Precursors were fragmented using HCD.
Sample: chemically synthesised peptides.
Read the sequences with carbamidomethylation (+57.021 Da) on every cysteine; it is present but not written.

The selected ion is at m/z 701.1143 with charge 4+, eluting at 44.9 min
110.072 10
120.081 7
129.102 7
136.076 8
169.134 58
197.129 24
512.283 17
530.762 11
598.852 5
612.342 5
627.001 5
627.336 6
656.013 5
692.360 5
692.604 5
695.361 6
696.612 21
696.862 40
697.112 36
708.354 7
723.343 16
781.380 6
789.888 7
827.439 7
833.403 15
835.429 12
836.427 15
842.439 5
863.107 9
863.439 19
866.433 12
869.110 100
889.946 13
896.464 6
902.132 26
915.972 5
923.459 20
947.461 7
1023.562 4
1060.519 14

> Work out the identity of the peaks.
110.072 (imm H), 120.081 (imm F), 136.076 (imm Y), 169.134 (a2), 197.129 (b2), 512.283 (b9(2+)), 530.762 (y9(2+)), 612.342 (b11(2+)), 627.001 (b16(3+)), 627.336 (b16(3+) 13C), 656.013 (b17(3+)), 696.612 (prec-H2O(4+)), 696.862 (prec-NH3(4+)), 697.112 (prec-NH3(4+) 13C), 708.354 (y12(2+)), 723.343 (y6), 781.380 (y13-NH3(2+)), 789.888 (y13(2+)), 833.403 (y14(2+)), 835.429 (y21(3+)), 836.427 (y7), 869.110 (y22(3+)), 889.946 (y15(2+)), 902.132 (y23(3+)), 923.459 (y8), 947.461 (y16(2+)), 1023.562 (b9), 1060.519 (y9)

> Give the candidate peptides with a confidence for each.
PVTNLRNLDLSYNQLHSLGSEQFR
Reliability: confident

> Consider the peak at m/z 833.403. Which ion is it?
What appears at m/z 833.403 is y14(2+), namely the last 14 residues (SYNQLHSLGSEQFR), charge 2+.